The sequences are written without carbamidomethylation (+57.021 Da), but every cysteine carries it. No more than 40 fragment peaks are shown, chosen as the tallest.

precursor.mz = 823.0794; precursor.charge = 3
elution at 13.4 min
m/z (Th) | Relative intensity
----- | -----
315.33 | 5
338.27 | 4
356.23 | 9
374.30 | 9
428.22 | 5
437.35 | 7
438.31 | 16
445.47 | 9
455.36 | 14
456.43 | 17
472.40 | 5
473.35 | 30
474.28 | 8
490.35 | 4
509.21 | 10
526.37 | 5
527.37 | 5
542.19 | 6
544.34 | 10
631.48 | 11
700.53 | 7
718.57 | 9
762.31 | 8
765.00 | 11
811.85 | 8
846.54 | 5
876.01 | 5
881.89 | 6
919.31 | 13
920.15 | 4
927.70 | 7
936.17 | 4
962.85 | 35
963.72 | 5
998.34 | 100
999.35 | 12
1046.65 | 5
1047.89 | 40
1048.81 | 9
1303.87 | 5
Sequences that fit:
* ASSQVASSQVTSSAQSDIKDLTEK (confidence 0.90)
Molecular formula: C100H171N29O43 | Mass error: +3.2 ppm | Backbone bonds with an ion: 8 of 23 | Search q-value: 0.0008 | Measured neutral mass: 2466.216 Da | Order not fixed by the main ion series: A1-Q4, Q9-V10, S12-D20, L21-K24
Assignments: {"y4": 490.35, "y14(2+)": 762.31, "y17(2+)": 919.31, "y18(2+)": 962.85, "y19(2+)": 998.34, "y20(2+)": 1047.89, "b4": 374.30, "b6": 544.34, "b7": 631.48, "b8": 718.57, "b11": 1046.65, "y4-18": 472.40, "b4-18": 356.23, "b5-18": 455.36, "b5-17": 456.43, "b6-18": 526.37, "b8-18": 700.53, "b10-18": 927.70, "a5": 445.47, "y15(2+) or b17(2+)": 811.85}

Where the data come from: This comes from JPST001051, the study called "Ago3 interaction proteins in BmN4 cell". Source species: Bombyx mori. The study looks for proteins that co-immunoprecipitate with the PIWI protein Ago3 in silkworm BmN4 cells, to find a Vasa-like helicase acting in piRNA ping-pong amplification. Lysates prepared with or without 1 mM EDTA were immunoprecipitated with anti-Ago3 antibody and the bound proteins were identified by mass spectrometry. BmN4 lysate in Co-IP buffer with or without EDTA; anti-Ago3 antibody crosslinked to Protein G Dynabeads; SDS elution; nanoLC-MS/MS on LTQ Orbitrap Velos, positive mode, CID; Sequest HT search against UniProt Bombyx mori. The sample: strain: BmN4; material: cell lysate; extract: anti-Ago3 immunoprecipitate. The proteins were cleaved with trypsin. The spectra come from LTQ Orbitrap Velos, and fragmentation was by CID. Fragments were measured at unit resolution, so match them within 0.5 m/z.